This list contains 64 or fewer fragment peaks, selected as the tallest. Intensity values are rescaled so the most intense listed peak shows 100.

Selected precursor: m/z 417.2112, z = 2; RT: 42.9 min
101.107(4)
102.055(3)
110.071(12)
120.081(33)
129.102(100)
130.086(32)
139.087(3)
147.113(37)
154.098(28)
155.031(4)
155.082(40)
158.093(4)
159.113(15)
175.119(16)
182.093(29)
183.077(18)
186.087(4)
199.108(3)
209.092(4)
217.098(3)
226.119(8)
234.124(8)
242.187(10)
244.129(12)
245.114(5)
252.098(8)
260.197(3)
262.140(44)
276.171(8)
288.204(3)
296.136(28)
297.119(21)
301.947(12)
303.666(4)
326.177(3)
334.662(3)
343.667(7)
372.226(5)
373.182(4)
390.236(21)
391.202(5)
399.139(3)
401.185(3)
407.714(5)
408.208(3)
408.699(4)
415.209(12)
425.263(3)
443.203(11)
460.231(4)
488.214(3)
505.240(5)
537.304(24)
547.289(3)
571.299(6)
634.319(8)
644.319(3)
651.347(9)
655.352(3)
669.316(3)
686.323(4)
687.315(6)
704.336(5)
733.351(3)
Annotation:
  147.11 y1 +K
  262.14 y2 +D
  390.24 y3 +K
  537.30 y4 +F
  651.35 y5 +N
  326.18 y5 2+
  183.08 b2 +[-17.0265]-QA
  297.12 b3 +N
  687.32 b6 +FKD
  129.10 y1-H2O
  130.09 y1-NH3
  244.13 y2-H2O
  245.11 y2-NH3
  372.23 y3-H2O
  634.32 y5-NH3
  155.08 a2
  408.21 precursor-H2O 2+
  408.70 precursor-NH3 2+
  158.09 AN-CO internal
  186.09 AN internal
  276.17 FK internal
  391.20 FKD internal
  505.24 NFKD internal
  101.11 immonium K
  120.08 immonium F
Top hit: [-17.0265]-QANFKDK
Estimated confidence: firm, 99%
Next best: none
Mods: cyclisation to pyroglutamate on the N-terminus; Formula: C37H56N10O12; Precursor mass error: -0.1 ppm; Bond coverage: 5 of 6; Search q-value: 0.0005; Order taken from the database: Q1-A2

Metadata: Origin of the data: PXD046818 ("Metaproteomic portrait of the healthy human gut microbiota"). The sample: organism: human gut metagenome; material: feces; clinical group: healthy. Digestion protease: trypsin. Data were collected with HCD fragmentation on orbitrap.